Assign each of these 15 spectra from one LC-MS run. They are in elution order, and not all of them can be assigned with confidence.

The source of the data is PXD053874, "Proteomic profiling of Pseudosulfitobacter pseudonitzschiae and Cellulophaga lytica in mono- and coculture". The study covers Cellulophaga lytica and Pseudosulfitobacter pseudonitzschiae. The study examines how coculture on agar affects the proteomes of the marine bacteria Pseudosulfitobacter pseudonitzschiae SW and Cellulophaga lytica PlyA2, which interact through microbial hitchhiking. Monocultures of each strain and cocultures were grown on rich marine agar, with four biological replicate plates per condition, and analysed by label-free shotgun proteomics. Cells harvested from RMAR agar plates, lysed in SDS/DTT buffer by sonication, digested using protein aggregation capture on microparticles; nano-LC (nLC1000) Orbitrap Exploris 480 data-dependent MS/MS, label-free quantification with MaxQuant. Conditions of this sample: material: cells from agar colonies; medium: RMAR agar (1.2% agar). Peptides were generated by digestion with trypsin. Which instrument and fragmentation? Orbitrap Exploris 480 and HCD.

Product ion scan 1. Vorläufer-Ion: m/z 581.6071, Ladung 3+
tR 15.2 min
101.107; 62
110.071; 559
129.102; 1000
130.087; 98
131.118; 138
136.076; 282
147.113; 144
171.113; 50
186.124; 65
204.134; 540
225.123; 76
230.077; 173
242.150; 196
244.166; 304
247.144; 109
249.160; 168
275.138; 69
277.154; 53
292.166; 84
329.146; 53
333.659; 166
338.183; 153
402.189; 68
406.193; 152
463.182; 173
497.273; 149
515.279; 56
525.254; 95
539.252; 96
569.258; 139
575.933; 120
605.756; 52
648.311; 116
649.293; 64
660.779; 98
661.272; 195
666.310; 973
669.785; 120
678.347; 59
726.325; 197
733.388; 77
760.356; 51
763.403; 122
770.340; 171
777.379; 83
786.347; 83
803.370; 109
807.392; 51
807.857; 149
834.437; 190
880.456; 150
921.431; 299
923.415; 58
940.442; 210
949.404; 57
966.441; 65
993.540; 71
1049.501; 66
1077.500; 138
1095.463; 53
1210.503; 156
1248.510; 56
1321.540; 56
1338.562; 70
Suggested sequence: KYIQDEYHPYSDGK (secure)
Formula: C79H111N19O26
Monoisotopic mass: 1741.7948 Da
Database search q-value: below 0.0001
Assigned peaks: 101.107 a1+ | 110.071 immonium H | 129.102 y1-H2O+ | 130.087 y1-NH3+ | 136.076 immonium Y | 147.113 y1+ | 186.124 y2-H2O+ | 204.134 y2+ | 242.150 internal IQ | 249.160 internal YI-CO | 275.138 b2-NH3+ | 277.154 internal YI | 292.166 b2+ | 333.659 y6++ | 402.189 y7++ | 406.193 y4+ | 463.182 internal PYSD | 539.252 b8++ | 569.258 y5+ | 575.933 precursor-NH3+++ | 605.756 y10++ | 660.779 y11-H2O++ | 661.272 y11-NH3++ | 666.310 y6+ | 669.785 y11++ | 726.325 y12++ | 760.356 b6-NH3+ | 770.340 b12++ | 777.379 b6+ | 786.347 y7-NH3+ | 803.370 y7+ | 807.857 y13++ | 923.415 b7-NH3+ | 940.442 b7+ | 949.404 y8-NH3+ | 966.441 y8+ | 1049.501 a8+ | 1077.500 b8+ | 1210.503 y10+ | 1321.540 y11-NH3+ | 1338.562 y11+

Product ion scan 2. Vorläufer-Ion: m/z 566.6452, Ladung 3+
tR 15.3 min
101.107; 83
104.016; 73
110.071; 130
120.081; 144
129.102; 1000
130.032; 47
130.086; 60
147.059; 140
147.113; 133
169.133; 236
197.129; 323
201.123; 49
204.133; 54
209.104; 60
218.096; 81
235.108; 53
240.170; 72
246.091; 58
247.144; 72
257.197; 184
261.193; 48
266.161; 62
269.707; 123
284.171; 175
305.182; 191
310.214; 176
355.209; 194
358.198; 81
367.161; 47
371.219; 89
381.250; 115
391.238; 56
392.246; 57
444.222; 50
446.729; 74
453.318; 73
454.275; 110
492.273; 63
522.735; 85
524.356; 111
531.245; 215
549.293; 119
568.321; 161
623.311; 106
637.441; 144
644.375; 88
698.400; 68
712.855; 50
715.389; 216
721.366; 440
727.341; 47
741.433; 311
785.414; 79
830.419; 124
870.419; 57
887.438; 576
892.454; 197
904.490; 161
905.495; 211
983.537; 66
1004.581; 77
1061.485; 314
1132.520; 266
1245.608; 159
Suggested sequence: KKPVIAC[+71.0371]GDFNVAHK (probable)
Assigned peaks: 101.107 a1+ | 110.071 immonium H | 120.081 immonium F | 129.102 b2++ | 130.086 y1-NH3+ | 147.113 y1+ | 169.133 internal PV-CO | 197.129 internal PV | 209.104 internal AH | 218.096 internal AC[+71.0371]-CO | 240.170 b2-NH3+ | 246.091 internal AC[+71.0371] | 257.197 b2+ | 266.161 y2-H2O+ | 284.171 y2+ | 310.214 internal PVI | 355.209 y3+ | 358.198 y6++ | 381.250 internal PVIA | 444.222 y8++ | 453.318 b4+ | 454.275 y4+ | 492.273 b9++ | 522.735 y9-NH3++ | 531.245 y9++ | 568.321 y5+ | 623.311 y11++ | 637.441 b6+ | 712.855 y13-NH3++ | 715.389 y6+ | 721.366 y13++ | 785.414 y14++ | 830.419 y7+ | 870.419 y8-NH3+ | 887.438 y8+ | 983.537 b9+ | 1061.485 y9+ | 1132.520 y10+ | 1245.608 y11+

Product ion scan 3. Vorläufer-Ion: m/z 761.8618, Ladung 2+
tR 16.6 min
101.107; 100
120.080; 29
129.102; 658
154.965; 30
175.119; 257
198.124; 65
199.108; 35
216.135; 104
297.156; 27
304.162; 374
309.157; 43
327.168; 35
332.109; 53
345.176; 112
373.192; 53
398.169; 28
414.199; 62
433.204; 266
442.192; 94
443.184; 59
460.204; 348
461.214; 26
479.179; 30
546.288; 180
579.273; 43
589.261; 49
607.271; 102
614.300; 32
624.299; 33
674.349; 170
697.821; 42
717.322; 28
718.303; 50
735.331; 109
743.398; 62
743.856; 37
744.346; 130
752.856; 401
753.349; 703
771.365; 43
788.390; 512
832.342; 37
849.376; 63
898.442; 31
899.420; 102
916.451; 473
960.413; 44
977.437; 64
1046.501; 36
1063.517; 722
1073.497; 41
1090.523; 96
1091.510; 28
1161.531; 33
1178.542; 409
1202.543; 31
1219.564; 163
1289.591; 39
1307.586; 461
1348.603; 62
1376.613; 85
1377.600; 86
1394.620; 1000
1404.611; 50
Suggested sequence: KSEDFQNQIEER (secure)
Formula: C63H99N19O25
Monoisotopic mass: 1521.7059 Da
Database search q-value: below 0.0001
Assigned peaks: 101.107 a1+ | 120.080 immonium F | 175.119 y1+ | 198.124 b2-H2O+ | 199.108 b2-NH3+ | 216.135 b2+ | 304.162 y2+ | 327.168 b3-H2O+ | 332.109 internal SED | 345.176 b3+ | 433.204 y3+ | 442.192 b4-H2O+ | 460.204 b4+ | 479.179 internal SEDF | 546.288 y4+ | 589.261 b5-H2O+ | 607.271 b5+ | 674.349 y5+ | 697.821 y11++ | 717.322 b6-H2O+ | 718.303 b6-NH3+ | 735.331 b6+ | 752.856 precursor-H2O++ | 753.349 precursor-NH3++ | 771.365 y6-NH3+ | 788.390 y6+ | 832.342 b7-NH3+ | 849.376 b7+ | 898.442 y7-H2O+ | 899.420 y7-NH3+ | 916.451 y7+ | 960.413 b8-NH3+ | 977.437 b8+ | 1046.501 y8-NH3+ | 1063.517 y8+ | 1073.497 b9-NH3+ | 1090.523 b9+ | 1161.531 y9-NH3+ | 1178.542 y9+ | 1202.543 b10-NH3+ | 1219.564 b10+ | 1307.586 y10+ | 1348.603 b11+ | 1376.613 y11-H2O+ | 1377.600 y11-NH3+ | 1394.620 y11+

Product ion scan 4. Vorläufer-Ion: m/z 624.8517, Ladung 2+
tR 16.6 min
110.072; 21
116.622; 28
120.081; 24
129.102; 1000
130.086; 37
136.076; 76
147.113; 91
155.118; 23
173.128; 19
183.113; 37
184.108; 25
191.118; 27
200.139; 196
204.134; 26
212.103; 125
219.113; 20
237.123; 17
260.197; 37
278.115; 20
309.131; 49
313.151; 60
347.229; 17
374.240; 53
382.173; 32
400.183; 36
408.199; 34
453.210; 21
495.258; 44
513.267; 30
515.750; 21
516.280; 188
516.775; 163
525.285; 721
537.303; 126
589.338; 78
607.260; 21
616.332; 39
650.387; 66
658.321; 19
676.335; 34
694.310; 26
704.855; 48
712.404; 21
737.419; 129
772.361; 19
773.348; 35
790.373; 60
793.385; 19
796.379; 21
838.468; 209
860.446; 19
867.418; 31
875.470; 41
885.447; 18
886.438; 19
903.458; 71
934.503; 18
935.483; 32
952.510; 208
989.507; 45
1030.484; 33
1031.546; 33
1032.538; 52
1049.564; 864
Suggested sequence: AKPNTSIYNIK (secure)
Formula: C56H93N15O17
Monoisotopic mass: 1247.6874 Da
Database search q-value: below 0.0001
Assigned peaks: 129.102 y1-H2O+ | 130.086 y1-NH3+ | 136.076 immonium Y | 147.113 y1+ | 183.113 b2-NH3+ | 184.108 internal PN-CO | 200.139 b2+ | 212.103 internal PN | 260.197 y2+ | 278.115 internal YN | 313.151 internal PNT | 374.240 y3+ | 400.183 internal PNTS | 495.258 b9++ | 513.267 internal PNTSI | 516.280 y9-H2O++ | 516.775 y9-NH3++ | 525.285 y9++ | 537.303 y4+ | 589.338 y10++ | 616.332 precursor-NH3++ | 650.387 y5+ | 676.335 internal PNTSIY | 712.404 b7+ | 737.419 y6+ | 838.468 y7+ | 875.470 b8+ | 934.503 y8-H2O+ | 935.483 y8-NH3+ | 952.510 y8+ | 989.507 b9+ | 1031.546 y9-H2O+ | 1032.538 y9-NH3+ | 1049.564 y9+

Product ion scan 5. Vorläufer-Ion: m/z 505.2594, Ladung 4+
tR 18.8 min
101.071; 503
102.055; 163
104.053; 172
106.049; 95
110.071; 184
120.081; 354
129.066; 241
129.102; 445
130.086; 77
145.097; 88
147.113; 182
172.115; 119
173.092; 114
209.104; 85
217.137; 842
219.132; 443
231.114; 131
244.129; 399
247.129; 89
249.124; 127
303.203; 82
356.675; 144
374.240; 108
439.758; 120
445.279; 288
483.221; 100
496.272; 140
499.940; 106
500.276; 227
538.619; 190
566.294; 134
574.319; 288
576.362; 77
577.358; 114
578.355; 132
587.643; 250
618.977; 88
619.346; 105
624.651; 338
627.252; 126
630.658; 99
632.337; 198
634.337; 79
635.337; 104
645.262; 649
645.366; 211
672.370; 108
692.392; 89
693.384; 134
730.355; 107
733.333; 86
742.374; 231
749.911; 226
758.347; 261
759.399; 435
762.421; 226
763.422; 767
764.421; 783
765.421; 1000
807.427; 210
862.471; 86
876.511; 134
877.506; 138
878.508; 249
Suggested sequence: GAEFDGGFKIQHVKDANGK (probable)
Formula: C89H136N26O28
Monoisotopic mass: 2017.0017 Da
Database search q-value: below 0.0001
Assigned peaks: 101.071 a2+ | 102.055 immonium E | 110.071 immonium H | 120.081 immonium F | 129.066 b2+ | 129.102 y1-H2O+ | 130.086 y1-NH3+ | 147.113 y1+ | 500.276 y14+++ | 538.619 y15+++ | 587.643 y16+++ | 630.658 y17+++ | 632.337 y6+ | 749.911 y14++ | 807.427 y15++
Further peaks fit a co-eluting peptide: HAYTDGLNAEAAGVK (3+, m/z 506.25): 209.104 b2+ | 303.203 y3+ | 374.240 y4+ | 445.279 y5+ | 574.319 y6+ | 645.262 b6+ | 758.347 b7+ | 759.399 y8+

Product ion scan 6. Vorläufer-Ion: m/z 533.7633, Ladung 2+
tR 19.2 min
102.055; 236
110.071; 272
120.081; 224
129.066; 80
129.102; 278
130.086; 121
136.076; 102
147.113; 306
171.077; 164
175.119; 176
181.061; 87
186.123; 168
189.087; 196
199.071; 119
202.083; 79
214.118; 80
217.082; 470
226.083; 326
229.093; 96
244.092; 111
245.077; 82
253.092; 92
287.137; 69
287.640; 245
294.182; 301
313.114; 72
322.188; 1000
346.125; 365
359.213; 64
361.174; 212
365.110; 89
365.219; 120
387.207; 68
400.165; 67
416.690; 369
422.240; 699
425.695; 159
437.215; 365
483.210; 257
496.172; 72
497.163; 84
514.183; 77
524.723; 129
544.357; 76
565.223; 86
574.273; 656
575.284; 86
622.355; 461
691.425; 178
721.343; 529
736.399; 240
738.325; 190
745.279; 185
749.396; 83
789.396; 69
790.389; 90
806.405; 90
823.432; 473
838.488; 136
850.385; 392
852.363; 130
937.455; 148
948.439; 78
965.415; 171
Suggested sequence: ENSNSLGAFK (secure)
Formula: C45H71N13O17
Monoisotopic mass: 1065.5091 Da
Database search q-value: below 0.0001
Assigned peaks: 102.055 a1+ | 120.081 immonium F | 129.102 y1-H2O+ | 130.086 y1-NH3+ | 147.113 y1+ | 226.083 b2-H2O+ | 244.092 b2+ | 294.182 y2+ | 313.114 b3-H2O+ | 365.219 y3+ | 422.240 y4+ | 622.355 y6+ | 736.399 y7+ | 806.405 y8-NH3+ | 823.432 y8+
Further peaks fit a co-eluting peptide: TDEFHDFR (2+, m/z 533.73): 175.119 y1+ | 217.082 b2+ | 322.188 y2+ | 346.125 b3+ | 437.215 y3+ | 574.273 y4+ | 721.343 y5+ | 745.279 b6+ | 850.385 y6+ | 965.415 y7+

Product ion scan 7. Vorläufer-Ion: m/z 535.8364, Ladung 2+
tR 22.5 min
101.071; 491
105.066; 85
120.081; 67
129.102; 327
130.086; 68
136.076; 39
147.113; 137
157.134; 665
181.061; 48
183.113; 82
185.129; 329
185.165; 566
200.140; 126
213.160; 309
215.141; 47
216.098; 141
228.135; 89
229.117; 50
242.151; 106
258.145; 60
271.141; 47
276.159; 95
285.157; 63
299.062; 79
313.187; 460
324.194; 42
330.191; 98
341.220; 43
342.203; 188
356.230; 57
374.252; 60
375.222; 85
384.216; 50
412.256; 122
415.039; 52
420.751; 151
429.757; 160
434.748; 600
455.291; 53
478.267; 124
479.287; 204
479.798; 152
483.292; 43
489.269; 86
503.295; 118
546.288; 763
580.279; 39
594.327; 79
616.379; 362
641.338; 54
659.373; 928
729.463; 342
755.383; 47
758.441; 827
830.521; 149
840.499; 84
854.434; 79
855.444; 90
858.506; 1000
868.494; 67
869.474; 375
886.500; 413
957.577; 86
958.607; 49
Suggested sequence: LVEILERAK (probable)
Formula: C48H87N13O14
Monoisotopic mass: 1069.6495 Da
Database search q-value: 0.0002
Assigned peaks: 129.102 y1-H2O+ | 130.086 y1-NH3+ | 147.113 y1+ | 185.165 a2+ | 200.140 y2-H2O+ | 213.160 b2+ | 324.194 b3-H2O+ | 342.203 b3+ | 356.230 y6-H2O++ | 374.252 y3+ | 420.751 y7-H2O++ | 429.757 y7++ | 455.291 b4+ | 479.287 y8++ | 503.295 y4+ | 616.379 y5+ | 729.463 y6+ | 840.499 y7-H2O+ | 858.506 y7+ | 957.577 y8+
Further peaks fit a co-eluting peptide: ALQVIGNVEK (2+, m/z 535.82): 185.129 b2+ | 313.187 b3+ | 375.222 y3+ | 412.256 b4+ | 489.269 y4+ | 546.288 y5+ | 659.373 y6+ | 758.441 y7+ | 886.500 y8+

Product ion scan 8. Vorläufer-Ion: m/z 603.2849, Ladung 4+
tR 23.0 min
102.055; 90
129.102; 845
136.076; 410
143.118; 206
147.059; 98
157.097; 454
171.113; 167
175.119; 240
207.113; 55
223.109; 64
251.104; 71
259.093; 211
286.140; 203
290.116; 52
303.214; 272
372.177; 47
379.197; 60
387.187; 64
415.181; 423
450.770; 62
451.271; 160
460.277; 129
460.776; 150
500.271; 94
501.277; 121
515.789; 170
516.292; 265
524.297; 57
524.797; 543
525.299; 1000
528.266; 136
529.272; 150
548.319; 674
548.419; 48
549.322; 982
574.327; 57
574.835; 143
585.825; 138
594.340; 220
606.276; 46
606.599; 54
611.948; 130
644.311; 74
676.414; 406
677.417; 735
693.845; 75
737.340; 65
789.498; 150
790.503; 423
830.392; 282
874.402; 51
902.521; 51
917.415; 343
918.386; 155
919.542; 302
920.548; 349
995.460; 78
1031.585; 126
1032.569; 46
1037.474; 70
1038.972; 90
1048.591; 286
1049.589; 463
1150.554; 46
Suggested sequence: VAYSGVC[+71.0371]GTDVHIYHGMMDKR (probable)
Assigned peaks: 136.076 immonium Y | 143.118 a2+ | 171.113 b2+ | 175.119 y1+ | 303.214 y2+ | 611.948 y15+++ | 644.311 y10++ | 693.845 y11++ | 737.340 y6+ | 830.392 y14++ | 874.402 y7+ | 917.415 y15++ | 995.460 y17++ | 1037.474 y8+ | 1038.972 y18++ | 1150.554 y9+
Further peaks fit a co-eluting peptide: GVEEIKPYLR (2+, m/z 602.34): 157.097 b2+ | 286.140 b3+ | 415.181 b4+ | 451.271 y3+ | 528.266 b5+ | 548.319 y4+ | 676.414 y5+ | 789.498 y6+

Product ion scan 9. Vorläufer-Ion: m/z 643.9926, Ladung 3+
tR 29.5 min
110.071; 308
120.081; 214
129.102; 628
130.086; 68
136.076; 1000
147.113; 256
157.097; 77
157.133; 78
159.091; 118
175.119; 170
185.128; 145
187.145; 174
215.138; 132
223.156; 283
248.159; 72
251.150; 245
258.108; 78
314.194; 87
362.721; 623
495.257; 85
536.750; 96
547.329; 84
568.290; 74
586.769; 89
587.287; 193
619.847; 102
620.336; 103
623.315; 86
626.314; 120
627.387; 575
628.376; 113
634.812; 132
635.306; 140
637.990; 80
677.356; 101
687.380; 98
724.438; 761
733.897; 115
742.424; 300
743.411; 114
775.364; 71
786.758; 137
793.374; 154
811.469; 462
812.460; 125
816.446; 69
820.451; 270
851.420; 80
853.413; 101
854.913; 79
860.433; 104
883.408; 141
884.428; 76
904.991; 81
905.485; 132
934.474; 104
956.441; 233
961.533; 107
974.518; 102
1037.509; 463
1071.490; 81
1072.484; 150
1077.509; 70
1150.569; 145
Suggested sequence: YKLEDGSYYSPPEIIR (probable)
Formula: C89H132N20O28
Monoisotopic mass: 1928.9520 Da
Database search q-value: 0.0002
Assigned peaks: 136.076 immonium Y | 175.119 y1+ | 314.194 y5++ | 362.721 y6++ | 627.387 y5+ | 637.990 precursor-H2O+++ | 724.438 y6+ | 775.364 b7-H2O+ | 793.374 b7+ | 811.469 y7+ | 956.441 b8+

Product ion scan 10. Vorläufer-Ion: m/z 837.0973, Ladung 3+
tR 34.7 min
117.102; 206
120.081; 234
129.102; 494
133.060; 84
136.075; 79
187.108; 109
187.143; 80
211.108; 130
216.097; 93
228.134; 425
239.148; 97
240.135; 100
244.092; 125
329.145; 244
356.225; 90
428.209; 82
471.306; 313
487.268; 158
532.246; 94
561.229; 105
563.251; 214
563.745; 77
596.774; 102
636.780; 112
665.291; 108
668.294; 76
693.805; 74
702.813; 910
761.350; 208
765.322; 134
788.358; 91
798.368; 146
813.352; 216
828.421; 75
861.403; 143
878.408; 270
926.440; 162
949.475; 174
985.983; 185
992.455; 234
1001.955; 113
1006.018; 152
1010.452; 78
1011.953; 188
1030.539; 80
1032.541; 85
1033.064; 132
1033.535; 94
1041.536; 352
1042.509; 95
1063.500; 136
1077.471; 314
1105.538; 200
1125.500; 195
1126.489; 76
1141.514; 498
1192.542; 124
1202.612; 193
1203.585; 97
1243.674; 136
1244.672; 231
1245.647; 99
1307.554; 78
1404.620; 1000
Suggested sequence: DVNVALSNTFGFGGHNAC[+71.0371]VIFKK (uncertain)
Assigned peaks: 120.081 immonium F | 129.102 y1-H2O+ | 187.108 a2+ | 329.145 b3+ | 428.209 b4+ | 949.475 y17++ | 1006.018 y18++ | 1032.541 y19-H2O++ | 1041.536 y19++ | 1244.672 y11+

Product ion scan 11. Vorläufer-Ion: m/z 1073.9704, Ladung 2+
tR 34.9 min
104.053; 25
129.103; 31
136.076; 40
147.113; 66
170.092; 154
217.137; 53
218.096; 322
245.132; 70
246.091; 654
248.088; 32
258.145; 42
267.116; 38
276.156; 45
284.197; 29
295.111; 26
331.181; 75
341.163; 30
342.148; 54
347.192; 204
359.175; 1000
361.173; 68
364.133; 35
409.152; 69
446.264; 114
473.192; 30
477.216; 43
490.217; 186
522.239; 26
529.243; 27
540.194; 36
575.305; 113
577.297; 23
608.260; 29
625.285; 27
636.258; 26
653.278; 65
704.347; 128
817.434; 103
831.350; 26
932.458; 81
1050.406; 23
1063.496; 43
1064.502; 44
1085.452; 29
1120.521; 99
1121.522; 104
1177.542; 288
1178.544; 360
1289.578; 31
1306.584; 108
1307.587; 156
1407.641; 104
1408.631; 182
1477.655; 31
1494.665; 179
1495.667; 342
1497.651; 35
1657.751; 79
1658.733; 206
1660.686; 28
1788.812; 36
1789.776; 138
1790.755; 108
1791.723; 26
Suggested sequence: NMIMYSTEGGMDIEEVAEK (secure)
Formula: C89H143N21O34S3
Monoisotopic mass: 2145.9268 Da
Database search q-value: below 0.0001
Assigned peaks: 104.053 immonium M | 129.103 y1-H2O+ | 136.076 immonium Y | 147.113 y1+ | 217.137 internal MI-CO | 218.096 a2+ | 245.132 internal MI | 246.091 b2+ | 258.145 y2-H2O+ | 267.116 internal MY-CO | 276.156 y2+ | 295.111 internal MY | 331.181 a3+ | 341.163 b3-H2O+ | 342.148 b3-NH3+ | 347.192 y3+ | 359.175 b3+ | 446.264 y4+ | 473.192 b4-NH3+ | 490.217 b4+ | 575.305 y5+ | 625.285 a5+ | 636.258 b5-NH3+ | 653.278 b5+ | 704.347 y6+ | 817.434 y7+ | 932.458 y8+ | 1063.496 y9+ | 1064.502 y9+ 13C | 1120.521 y10+ | 1121.522 y10+ 13C | 1177.542 y11+ | 1178.544 y11+ 13C | 1306.584 y12+ | 1307.587 y12+ 13C | 1407.641 y13+ | 1494.665 y14+

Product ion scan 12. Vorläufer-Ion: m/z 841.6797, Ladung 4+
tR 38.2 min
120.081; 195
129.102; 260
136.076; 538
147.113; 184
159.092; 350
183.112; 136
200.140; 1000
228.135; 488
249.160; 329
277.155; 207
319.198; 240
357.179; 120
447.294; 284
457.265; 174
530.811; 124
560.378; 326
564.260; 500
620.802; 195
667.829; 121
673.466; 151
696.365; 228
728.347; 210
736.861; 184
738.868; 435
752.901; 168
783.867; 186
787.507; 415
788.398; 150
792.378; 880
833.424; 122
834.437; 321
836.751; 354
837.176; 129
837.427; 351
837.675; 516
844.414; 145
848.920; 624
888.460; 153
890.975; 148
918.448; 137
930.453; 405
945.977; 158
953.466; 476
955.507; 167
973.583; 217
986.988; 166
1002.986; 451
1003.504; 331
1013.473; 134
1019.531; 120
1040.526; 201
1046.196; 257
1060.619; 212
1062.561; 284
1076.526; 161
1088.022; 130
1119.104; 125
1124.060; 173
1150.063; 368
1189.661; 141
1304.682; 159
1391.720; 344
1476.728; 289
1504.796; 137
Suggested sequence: NIEKEFDHNLSQQIYLSDESWNIIKTAK (secure)
Formula: C150H231N39O49
Monoisotopic mass: 3362.6783 Da
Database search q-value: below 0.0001
Assigned peaks: 120.081 immonium F | 129.102 y1-H2O+ | 136.076 immonium Y | 147.113 y1+ | 159.092 immonium W | 200.140 a2+ | 228.135 b2+ | 249.160 internal IY-CO | 277.155 internal IY | 319.198 y3+ | 357.179 b3+ | 447.294 y4+ | 530.811 y9++ | 560.378 y5+ | 564.260 b9++ | 620.802 b10++ | 673.466 y6+ | 696.365 y12++ | 728.347 b12++ | 752.901 y13++ | 783.867 b13-NH3++ | 787.507 y7+ | 792.378 b13++ | 834.437 y14++ | 837.176 precursor-H2O++++ | 837.427 precursor-NH3++++ | 837.675 precursor-NH3++++ 13C | 848.920 b14++ | 890.975 y15++ | 930.453 b15++ | 973.583 y8+ | 986.988 b16++ | 1013.473 b8+ | 1046.196 y26+++ | 1060.619 y9+ | 1062.561 y18++ | 1088.022 b18++ | 1119.104 y19++ | 1189.661 y10+ | 1304.682 y11+ | 1391.720 y12+ | 1504.796 y13+

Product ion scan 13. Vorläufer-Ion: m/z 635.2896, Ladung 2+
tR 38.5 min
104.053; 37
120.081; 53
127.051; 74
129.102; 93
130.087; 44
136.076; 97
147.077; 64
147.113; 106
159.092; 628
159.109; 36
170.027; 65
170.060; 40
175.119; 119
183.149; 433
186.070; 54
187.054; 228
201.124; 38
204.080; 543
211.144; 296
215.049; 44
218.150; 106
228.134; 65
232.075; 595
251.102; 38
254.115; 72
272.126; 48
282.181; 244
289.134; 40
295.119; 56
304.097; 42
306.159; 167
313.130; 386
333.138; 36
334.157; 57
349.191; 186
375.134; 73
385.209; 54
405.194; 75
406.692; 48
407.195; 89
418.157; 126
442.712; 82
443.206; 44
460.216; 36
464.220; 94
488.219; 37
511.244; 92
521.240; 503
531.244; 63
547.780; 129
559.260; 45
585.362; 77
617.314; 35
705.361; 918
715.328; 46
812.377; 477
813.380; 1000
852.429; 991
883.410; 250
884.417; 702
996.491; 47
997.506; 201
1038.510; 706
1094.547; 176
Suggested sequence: GC[+71.0371]WFALGDMAK (probable)
Assigned peaks: 104.053 immonium M | 120.081 immonium F | 129.102 y1-H2O+ | 130.087 y1-NH3+ | 147.113 y1+ | 159.092 immonium W | 201.124 y2-NH3+ | 204.080 a2+ | 218.150 y2+ | 232.075 b2+ | 304.097 internal GDM | 306.159 internal WF-CO | 334.157 internal WF | 349.191 y3+ | 375.134 internal GDMA | 405.194 internal WFA | 418.157 b3+ | 464.220 y4+ | 511.244 y9-NH3++ | 521.240 y5+ | 705.361 y7+ | 852.429 y8+ | 1038.510 y9+

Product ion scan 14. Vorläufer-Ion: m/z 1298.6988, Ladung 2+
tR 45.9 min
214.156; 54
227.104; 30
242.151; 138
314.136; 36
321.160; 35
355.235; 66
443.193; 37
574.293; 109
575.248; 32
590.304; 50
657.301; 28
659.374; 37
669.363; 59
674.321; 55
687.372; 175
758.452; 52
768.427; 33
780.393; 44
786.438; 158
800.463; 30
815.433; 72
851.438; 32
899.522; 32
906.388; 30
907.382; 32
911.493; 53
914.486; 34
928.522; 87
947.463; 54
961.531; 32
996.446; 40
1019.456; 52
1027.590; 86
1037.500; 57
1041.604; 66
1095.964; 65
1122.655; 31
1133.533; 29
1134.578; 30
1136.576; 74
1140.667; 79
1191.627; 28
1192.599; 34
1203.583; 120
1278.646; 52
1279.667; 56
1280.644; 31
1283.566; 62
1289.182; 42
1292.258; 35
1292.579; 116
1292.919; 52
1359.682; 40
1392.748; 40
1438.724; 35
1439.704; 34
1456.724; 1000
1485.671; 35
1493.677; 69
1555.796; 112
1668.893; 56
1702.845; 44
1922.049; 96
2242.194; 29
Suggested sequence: QIIPESFLLVPGVGAQGGNLADVC[+71.0371]K (probable)
Assigned peaks: 214.156 a2+ | 227.104 internal PE | 242.151 b2+ | 314.136 internal PES | 321.160 y2+ | 355.235 b3+ | 574.293 internal PESFL | 687.372 internal PESFLL | 815.433 b7+ | 911.493 b8-NH3+ | 928.522 b8+ | 947.463 y9+ | 1041.604 b9+ | 1122.655 b10-H2O+ | 1140.667 b10+ | 1203.583 y12+ | 1359.682 y14+ | 1438.724 y15-H2O+ | 1439.704 y15-NH3+ | 1456.724 y15+ | 1555.796 y16+ | 1668.893 y17+

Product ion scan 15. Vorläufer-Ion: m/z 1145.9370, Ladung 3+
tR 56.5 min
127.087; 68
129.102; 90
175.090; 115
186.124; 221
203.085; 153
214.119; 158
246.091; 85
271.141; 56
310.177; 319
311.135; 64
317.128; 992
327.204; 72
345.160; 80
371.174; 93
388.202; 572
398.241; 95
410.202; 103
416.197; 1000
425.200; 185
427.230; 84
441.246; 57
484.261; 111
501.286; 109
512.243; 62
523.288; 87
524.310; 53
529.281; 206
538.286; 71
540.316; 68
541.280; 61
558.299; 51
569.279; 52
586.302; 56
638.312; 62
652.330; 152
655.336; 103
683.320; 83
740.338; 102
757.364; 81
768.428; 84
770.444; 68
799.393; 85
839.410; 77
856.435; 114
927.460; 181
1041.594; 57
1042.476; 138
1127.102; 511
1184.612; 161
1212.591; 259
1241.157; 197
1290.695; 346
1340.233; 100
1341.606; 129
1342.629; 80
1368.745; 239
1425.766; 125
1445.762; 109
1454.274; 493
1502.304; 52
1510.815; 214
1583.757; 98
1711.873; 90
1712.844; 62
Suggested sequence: AMNVIGNGVVIDPVVFVKELEGLDQFNIDYK (secure)
Formula: C157H247N37O47S
Monoisotopic mass: 3434.7796 Da
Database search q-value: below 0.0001
Assigned peaks: 129.102 y1-H2O+ | 175.090 a2+ | 186.124 internal NV-CO | 203.085 b2+ | 214.119 internal NV | 246.091 internal MN | 271.141 internal NGV | 310.177 y2+ | 317.128 b3+ | 327.204 internal NVI | 345.160 internal MNV | 388.202 a4+ | 416.197 b4+ | 425.200 y3+ | 501.286 a5+ | 529.281 b5+ | 538.286 y4+ | 569.279 b6-NH3+ | 586.302 b6+ | 652.330 y5+ | 683.320 b7-NH3+ | 740.338 b8-NH3+ | 757.364 b8+ | 799.393 y6+ | 839.410 b9-NH3+ | 856.435 b9+ | 927.460 y7+ | 1042.476 y8+ | 1127.102 y19++ | 1184.612 y20++ | 1212.591 y10+ | 1241.157 y21++ | 1290.695 y22++ | 1340.233 y23++ | 1341.606 y11+ | 1368.745 y24++ | 1425.766 y25++ | 1445.762 y26-NH3++ | 1454.274 y26++ | 1502.304 y27-NH3++ | 1510.815 y27++ | 1583.757 y13+ | 1711.873 y14+